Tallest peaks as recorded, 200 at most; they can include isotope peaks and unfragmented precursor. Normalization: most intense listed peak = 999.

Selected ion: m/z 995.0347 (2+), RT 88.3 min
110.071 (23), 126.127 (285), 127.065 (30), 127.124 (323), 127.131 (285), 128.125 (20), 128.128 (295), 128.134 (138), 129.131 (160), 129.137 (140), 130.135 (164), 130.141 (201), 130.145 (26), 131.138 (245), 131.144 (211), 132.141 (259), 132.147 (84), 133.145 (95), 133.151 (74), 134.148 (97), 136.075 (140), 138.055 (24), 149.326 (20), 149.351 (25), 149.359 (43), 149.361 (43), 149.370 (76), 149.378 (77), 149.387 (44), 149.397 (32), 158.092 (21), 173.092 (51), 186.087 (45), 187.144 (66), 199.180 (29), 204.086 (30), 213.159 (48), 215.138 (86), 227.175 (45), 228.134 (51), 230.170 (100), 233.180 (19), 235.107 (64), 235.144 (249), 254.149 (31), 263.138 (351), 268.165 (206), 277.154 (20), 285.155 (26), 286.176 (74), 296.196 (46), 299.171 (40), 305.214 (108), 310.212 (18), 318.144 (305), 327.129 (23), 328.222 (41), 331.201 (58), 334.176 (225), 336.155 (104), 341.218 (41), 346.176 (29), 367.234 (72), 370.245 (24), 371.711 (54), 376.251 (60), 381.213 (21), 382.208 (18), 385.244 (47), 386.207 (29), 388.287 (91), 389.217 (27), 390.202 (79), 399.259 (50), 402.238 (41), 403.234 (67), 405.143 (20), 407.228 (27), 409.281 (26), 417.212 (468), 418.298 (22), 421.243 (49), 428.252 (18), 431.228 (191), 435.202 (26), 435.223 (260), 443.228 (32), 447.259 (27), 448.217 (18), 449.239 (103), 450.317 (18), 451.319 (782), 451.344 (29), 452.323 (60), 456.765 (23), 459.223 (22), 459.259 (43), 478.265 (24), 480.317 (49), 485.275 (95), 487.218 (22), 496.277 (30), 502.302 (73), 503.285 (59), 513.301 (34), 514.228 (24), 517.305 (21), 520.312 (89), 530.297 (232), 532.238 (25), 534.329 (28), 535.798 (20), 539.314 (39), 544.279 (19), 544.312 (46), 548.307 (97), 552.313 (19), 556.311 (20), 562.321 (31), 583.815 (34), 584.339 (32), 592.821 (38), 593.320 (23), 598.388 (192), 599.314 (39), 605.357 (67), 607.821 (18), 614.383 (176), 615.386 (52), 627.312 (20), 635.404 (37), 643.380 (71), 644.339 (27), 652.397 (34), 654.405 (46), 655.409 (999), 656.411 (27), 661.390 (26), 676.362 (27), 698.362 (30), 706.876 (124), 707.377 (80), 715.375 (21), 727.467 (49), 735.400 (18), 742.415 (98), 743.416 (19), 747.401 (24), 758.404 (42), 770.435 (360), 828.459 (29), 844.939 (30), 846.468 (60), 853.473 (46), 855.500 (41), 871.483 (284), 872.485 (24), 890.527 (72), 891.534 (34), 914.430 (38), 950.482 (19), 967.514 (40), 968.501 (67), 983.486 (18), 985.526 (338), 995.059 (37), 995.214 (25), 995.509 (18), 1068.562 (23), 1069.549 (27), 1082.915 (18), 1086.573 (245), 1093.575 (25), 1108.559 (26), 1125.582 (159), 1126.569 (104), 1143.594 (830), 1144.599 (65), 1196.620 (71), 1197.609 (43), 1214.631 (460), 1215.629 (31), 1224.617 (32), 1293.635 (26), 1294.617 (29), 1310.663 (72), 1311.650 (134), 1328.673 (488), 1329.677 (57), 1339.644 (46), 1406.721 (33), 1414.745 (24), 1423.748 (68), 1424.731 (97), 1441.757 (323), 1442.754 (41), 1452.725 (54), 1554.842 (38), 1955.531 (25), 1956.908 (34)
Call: VYATILNAGTNTDGFK(+304.21)
Assignment confidence: 0.99
Modifications: a TMTpro tag on K16 | Matched intensity: 75% | Bond coverage: 14 of 15 | Taxon: Homo sapiens | Measured neutral mass: 1988.055 Da
Matched peaks:
reporter ion 126.13
reporter ion 127.12
reporter ion 127.13
reporter ion 128.13
reporter ion 128.13
reporter ion 128.13
reporter ion 129.13
reporter ion 129.14
reporter ion 130.14
reporter ion 130.14
reporter ion 130.15
reporter ion 131.14
reporter ion 131.14
reporter ion 132.14
reporter ion 132.15
reporter ion 133.15
reporter ion 133.15
reporter ion 134.15
imm. Y 136.08
int(NA-CO) 158.09
int(AT) 173.09
int(NA) 186.09
int(TI-CO) 187.14
int(IL-CO) 199.18
int(TI) 215.14
int(IL) 227.18
int(LN) 228.13
int(YA) 235.11
a2 235.14
b2 263.14
int(ATI-H2O) 268.17
int(ATI) 286.18
int(LNA) 299.17
cleaved tag 305.21
int(TIL-H2O) 310.21
int(YAT-H2O) 318.14
int(TIL) 328.22
b3 334.18
int(YAT) 336.16
int(ILN) 341.22
int(ATIL) 399.26
a4 407.23
b4-H2O 417.21
b4 435.22
int(YATI) 449.24
y1 451.32
y1 13C 452.32
a5 520.31
b5-H2O 530.30
b5 548.31
y2 598.39
y9^2 607.82
b6-H2O 643.38
y3 655.41
y3 13C 656.41
b6 661.39
b7-NH3 758.40
y4 770.44
b8 846.47
y5-H2O 853.47
y5 871.48
y5 13C 872.49
y6-H2O 967.51
y6-NH3 968.50
y6 985.53
y7-H2O 1068.56
y7-NH3 1069.55
y7 1086.57
y8-H2O 1125.58
y8-NH3 1126.57
y8 1143.59
y8 13C 1144.60
y9-H2O 1196.62
y9 1214.63
y9 13C 1215.63
y10-H2O 1310.66
y10-NH3 1311.65
y10 1328.67
y10 13C 1329.68
y11-H2O 1423.75
y11-NH3 1424.73
y11 1441.76
y11 13C 1442.75
y12 1554.84

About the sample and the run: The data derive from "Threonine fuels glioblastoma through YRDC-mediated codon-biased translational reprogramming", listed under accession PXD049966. Sample: Homo sapiens. Sample details: strain: GSC456; material: glioblastoma stem cells; health: glioblastoma; fraction: 04. The proteins underwent trypsin digestion. Spectra were recorded on Orbitrap Fusion Lumos using HCD fragmentation.